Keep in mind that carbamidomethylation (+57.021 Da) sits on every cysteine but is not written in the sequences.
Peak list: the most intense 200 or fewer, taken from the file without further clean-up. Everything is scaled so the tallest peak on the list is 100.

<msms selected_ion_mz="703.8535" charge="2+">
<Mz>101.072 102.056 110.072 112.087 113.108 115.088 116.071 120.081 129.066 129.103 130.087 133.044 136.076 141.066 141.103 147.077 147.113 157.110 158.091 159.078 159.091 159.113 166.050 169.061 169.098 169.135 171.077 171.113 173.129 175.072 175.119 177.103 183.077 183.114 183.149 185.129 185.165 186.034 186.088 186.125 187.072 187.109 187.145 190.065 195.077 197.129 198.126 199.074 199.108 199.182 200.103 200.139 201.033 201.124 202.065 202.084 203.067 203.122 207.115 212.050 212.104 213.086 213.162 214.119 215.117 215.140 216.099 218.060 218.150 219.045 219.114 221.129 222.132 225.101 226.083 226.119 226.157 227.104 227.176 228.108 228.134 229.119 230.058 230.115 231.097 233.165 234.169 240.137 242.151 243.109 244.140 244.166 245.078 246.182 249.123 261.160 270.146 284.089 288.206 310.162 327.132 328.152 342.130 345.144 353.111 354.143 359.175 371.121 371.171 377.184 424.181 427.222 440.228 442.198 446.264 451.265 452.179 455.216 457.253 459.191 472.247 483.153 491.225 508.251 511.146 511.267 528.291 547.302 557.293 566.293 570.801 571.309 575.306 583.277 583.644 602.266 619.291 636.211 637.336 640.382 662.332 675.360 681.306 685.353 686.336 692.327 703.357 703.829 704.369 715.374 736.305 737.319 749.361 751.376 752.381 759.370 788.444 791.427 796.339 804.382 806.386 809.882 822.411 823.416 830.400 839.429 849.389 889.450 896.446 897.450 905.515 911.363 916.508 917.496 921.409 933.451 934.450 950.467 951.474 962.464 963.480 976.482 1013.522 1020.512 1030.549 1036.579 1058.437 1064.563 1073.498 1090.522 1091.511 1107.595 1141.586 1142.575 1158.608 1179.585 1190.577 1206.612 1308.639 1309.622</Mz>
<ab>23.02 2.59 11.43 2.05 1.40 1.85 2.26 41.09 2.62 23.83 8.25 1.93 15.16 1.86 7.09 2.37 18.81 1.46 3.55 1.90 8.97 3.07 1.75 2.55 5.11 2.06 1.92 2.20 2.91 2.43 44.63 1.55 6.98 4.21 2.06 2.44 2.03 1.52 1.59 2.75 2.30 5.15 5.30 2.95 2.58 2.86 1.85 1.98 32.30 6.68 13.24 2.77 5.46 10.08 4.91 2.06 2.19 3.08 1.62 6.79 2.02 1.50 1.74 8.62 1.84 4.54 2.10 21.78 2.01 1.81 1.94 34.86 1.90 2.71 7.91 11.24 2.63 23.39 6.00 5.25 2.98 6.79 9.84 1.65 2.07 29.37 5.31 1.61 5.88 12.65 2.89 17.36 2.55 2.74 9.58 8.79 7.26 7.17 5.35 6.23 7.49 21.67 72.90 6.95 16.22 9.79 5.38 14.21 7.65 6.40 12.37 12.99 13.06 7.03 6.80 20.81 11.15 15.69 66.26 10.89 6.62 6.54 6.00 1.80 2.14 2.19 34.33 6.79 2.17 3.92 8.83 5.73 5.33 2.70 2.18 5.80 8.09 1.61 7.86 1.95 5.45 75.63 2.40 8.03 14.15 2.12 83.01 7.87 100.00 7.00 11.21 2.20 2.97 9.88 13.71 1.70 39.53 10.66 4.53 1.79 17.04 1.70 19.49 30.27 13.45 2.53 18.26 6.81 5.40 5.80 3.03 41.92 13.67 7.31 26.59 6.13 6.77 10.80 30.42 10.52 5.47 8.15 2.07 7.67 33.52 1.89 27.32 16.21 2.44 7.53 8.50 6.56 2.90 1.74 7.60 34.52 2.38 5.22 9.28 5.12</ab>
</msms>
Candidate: TFQNQIFAPGQR (0.90)
Formula: C63H95N19O18
Precursor error: -12.6 ppm
Explained intensity: 25%
Bonds covered: 8 of 11
From protein: Vesicular-fusion protein SEC18 (SMACR_08261, A0A8S8ZSB8)
Residues: 238-249
Identified fragments: 101.072 immonium Q, 112.087 immonium R-NH3, 120.081 immonium F, 157.110 y1-H2O, 158.091 y1-NH3, 175.119 y1, 221.129 a2, 222.132 a2 iso1, 226.119 internal APG, 249.123 b2, 359.175 b3-H2O, 371.171 internal QNQ, 377.184 b3, 440.228 y4-NH3, 457.253 y4, 491.225 b4, 511.267 y5-NH3, 528.291 y5, 619.291 b5, 675.360 y6, 788.444 y7, 916.508 y8, 933.451 b8-NH3, 934.450 b8-NH3 iso1, 1013.522 y9-NH3, 1030.549 y9, 1141.586 y10-NH3, 1158.608 y10

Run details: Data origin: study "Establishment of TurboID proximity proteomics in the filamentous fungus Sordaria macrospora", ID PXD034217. The biological source of the sample is Sordaria macrospora. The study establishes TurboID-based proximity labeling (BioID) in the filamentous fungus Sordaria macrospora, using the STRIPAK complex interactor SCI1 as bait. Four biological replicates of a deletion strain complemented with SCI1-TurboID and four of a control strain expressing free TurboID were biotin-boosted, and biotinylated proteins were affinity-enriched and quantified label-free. Conditions of this sample: material: mycelium; medium: Sordaria Westergaard's medium with 50 nM biotin and 40 mg/L arginine; time: 4 days growth; treatment: biotin boost 10 µM, 30 min; extract: biotin affinity purification (Strep-Tactin). Protein digestion was performed with trypsin. Data were collected on Q Exactive HF. Peaks come from MaxQuant's processed lists, in which most multiply charged fragments are given as 1+.